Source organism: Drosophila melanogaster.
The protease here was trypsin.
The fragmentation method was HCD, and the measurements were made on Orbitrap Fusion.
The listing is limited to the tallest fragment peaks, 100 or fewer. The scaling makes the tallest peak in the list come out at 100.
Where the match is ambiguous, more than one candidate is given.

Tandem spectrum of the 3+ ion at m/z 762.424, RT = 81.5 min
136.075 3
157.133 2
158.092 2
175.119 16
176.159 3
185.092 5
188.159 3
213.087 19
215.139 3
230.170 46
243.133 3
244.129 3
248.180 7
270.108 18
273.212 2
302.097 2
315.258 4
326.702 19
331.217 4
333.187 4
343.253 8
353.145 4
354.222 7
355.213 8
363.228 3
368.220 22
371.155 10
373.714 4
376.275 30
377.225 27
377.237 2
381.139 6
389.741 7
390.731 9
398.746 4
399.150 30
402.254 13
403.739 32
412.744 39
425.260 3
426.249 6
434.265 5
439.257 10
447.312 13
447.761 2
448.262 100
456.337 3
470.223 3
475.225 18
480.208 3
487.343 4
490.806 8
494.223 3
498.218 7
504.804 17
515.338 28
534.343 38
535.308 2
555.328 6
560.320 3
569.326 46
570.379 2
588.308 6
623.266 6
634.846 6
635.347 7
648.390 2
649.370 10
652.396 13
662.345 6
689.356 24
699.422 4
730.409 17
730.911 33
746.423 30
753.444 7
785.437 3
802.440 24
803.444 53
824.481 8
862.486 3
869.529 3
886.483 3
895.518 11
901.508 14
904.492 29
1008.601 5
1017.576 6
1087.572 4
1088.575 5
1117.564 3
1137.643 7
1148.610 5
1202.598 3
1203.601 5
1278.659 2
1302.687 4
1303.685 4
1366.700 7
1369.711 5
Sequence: [+229.1629]-TAIHTAAIEMLTGPDSAK[+229.1629] (secure, 99%)
Modified residues: a TMT 6/10/11-plex tag on the N-terminus and a TMT 6/10/11-plex tag on K18
Cleavages seen: 17 of 17
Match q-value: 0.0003
Species: Drosophila melanogaster
Residues whose order the peaks leave open: none
Explained peaks: [(376.275, "y_1"), (447.312, "y_2"), (534.343, "y_3"), (649.370, "y_4"), (746.423, "y_5"), (373.714, "y_5++"), (803.444, "y_6"), (904.492, "y_7"), (1017.576, "y_8"), (1148.610, "y_9"), (331.217, "b_1"), (402.254, "b_2"), (515.338, "b_3"), (652.396, "b_4"), (326.702, "b_4++"), (753.444, "b_5"), (377.225, "b_5++"), (824.481, "b_6"), (412.744, "b_6++"), (895.518, "b_7"), (448.262, "b_7++"), (1008.601, "b_8"), (504.804, "b_8++"), (1137.643, "b_9"), (569.326, "b_9++"), (634.846, "b_10++"), (785.437, "y_6-H2O"), (886.483, "y_7-H2O"), (368.220, "b_5-H2O++"), (403.739, "b_6-H2O++"), (439.257, "b_7-H2O++"), (560.320, "b_9-H2O++"), (487.343, "a_3"), (185.092, "PD-CO internal"), (213.087, "PD internal"), (215.139, "LT internal"), (243.133, "IE internal"), (244.129, "TAA internal"), (270.108, "GPD internal"), (371.155, "TGPD internal"), (475.225, "EMLT internal"), (230.170, "whole tag"), (635.347, "b_10++ iso1")]